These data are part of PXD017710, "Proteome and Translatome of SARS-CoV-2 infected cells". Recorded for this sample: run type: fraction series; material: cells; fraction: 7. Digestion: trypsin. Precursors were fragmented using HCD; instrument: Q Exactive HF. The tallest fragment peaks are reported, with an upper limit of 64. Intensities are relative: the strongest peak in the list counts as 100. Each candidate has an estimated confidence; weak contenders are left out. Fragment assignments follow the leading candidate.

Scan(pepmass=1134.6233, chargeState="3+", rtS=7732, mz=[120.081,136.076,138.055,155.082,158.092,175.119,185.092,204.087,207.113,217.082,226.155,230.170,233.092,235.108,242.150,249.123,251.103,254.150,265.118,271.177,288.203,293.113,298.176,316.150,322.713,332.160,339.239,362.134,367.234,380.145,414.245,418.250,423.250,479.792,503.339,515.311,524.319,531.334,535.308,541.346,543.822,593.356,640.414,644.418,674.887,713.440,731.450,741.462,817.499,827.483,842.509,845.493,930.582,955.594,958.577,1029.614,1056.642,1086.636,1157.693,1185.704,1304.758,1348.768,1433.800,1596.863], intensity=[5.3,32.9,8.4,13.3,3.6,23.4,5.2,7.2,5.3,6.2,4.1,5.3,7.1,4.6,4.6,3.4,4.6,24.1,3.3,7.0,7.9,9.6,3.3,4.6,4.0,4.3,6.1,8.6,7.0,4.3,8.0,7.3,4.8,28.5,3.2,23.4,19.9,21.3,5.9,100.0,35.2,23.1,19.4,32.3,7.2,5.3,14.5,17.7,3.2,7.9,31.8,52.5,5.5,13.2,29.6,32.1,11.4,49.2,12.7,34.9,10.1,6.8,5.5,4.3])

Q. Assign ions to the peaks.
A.
120.081  imm. F
136.076  imm. Y
155.082  internal PG
158.092  y1-17
175.119  y1
207.113  internal AY-28
217.082  internal SE
230.170  cleaved tag
233.092  internal YS-18
235.108  internal AY
242.150  internal LAG
249.123  internal FT
251.103  internal YS
254.150  internal VPG
265.118  internal YE-28
271.177  y5^2
288.203  y2
293.113  internal YE
298.176  internal TVP
316.150  internal SEV
362.134  internal YSE-18
367.234  internal PGVI
380.145  internal YSE
418.250  b2
503.339  a3
524.319  y5-17
531.334  b3
541.346  y5
640.414  y6
644.418  b4
713.440  b5-18
731.450  b5
741.462  y7
817.499  a6
827.483  b6-18
842.509  y8
845.493  b6
930.582  a7
955.594  y9
958.577  b7
1029.614  b8
1056.642  y10
1086.636  b9
1157.693  y11
1185.704  b10
1304.758  y12
1348.768  b11
1433.800  y13
1596.863  y14

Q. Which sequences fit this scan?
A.
  [+229.1629]-STLLSNLAGVYSEVAAYEFTTLTTVPGVIR (0.99)

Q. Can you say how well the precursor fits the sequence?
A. m/z (calc) = 1134.6184; error = +4.3 ppm.

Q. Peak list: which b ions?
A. b2, b3, b4, b5, b6, b7, b8, b9, b10 and b11.

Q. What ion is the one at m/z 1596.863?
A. The ion y14 gives the peak at m/z 1596.863; it corresponds to the last 14 residues (YEFTTLTTVPGVIR), charge 1+.